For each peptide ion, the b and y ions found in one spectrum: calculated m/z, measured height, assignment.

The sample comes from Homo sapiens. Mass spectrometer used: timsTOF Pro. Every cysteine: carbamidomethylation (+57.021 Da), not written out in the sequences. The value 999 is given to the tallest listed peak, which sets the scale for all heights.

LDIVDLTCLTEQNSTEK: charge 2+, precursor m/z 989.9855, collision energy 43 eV
342.202 684 b3
441.271 621 b4
464.235 999 y4
556.298 666 b5
770.429 846 b7
835.379 792 y7
936.427 612 y8
1209.542 783 y10

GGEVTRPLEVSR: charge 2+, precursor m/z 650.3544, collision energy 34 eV
361.219 912 y3
490.262 999 y4
600.310 718 b6
700.399 553 y6
939.489 854 b9
1038.558 718 b10
1125.590 534 b11

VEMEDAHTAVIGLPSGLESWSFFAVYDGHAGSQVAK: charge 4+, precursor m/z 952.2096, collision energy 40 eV
317.218 287 y3
445.277 519 y4
532.309 666 y5
627.295 960 b12²⁺
683.837 713 b13²⁺
812.324 859 b7
913.372 581 b8
984.409 666 b9
1043.487 380 y19²⁺
1100.029 999 y20²⁺
1220.582 976 y23²⁺
1231.607 426 y12
1252.594 767 b23²⁺
1253.583 341 b12
1366.667 798 b13
1449.712 542 y14

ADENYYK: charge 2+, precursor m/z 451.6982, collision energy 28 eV
310.176 999 y2
473.239 959 y3
587.282 666 y4
716.325 555 y5
831.352 690 y6

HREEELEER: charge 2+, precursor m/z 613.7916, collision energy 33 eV
304.162 741 y2
546.288 999 y4
552.253 612 b4
675.331 516 y5
681.295 628 b5
794.379 725 b6
804.373 282 y6
923.422 548 b7
933.416 500 y7
1052.464 725 b8
1089.517 564 y8